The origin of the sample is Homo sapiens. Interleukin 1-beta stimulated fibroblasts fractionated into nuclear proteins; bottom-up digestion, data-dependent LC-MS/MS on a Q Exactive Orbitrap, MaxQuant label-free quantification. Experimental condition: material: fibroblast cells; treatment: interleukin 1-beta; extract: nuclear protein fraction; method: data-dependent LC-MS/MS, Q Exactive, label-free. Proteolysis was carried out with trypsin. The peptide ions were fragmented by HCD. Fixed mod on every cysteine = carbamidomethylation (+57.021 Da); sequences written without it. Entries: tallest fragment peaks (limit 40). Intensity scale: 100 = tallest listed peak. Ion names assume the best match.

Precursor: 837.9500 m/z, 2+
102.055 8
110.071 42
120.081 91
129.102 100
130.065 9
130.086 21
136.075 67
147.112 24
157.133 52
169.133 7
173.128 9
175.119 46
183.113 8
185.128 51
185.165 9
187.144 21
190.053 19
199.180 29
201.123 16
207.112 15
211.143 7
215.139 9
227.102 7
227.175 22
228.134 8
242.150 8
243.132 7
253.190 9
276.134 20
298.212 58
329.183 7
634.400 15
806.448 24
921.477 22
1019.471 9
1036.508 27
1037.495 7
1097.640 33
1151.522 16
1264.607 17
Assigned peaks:
m/z 120.081: imm. F
m/z 129.102: y1-H2O
m/z 130.086: y1-NH3
m/z 147.112: y1
m/z 157.133: a2
m/z 185.128: b2
m/z 199.180: internal IL-CO
m/z 201.123: y2-NH3
m/z 227.175: internal IL
m/z 298.212: b3
m/z 634.400: y5
m/z 806.448: y7
m/z 921.477: y8
m/z 1019.471: y9-NH3
m/z 1036.508: y9
m/z 1151.522: y10
m/z 1264.607: y11
Proposed peptide: AILILDN[+0.9840]DGDRLFAK
Probability: 0.90
Mods: deamidation on N7
Formula: C75H123N19O24
Theoretical neutral mass: 1673.8988 Da
Mass error: -8.0 ppm
Backbone bonds with an ion: 9 of 14
Protein's organism: Homo sapiens
Residues the ladder does not order: A1-I2, G9-D10, R11-A14